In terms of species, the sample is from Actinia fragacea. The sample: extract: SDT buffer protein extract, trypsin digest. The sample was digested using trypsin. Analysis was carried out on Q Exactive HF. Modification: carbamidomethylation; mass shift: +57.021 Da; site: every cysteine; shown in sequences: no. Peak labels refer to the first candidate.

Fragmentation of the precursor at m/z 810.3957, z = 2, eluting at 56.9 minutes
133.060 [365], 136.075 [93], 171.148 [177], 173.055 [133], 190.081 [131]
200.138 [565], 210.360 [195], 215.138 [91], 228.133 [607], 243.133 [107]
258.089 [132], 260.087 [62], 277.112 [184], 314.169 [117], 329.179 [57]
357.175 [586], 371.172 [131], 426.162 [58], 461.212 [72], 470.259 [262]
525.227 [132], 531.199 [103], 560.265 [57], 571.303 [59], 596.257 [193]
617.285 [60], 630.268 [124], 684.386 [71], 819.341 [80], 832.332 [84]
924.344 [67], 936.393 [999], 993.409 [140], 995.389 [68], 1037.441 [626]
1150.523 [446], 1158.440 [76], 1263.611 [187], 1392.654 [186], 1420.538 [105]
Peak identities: no ion series assigned
Rank 1: no reliable match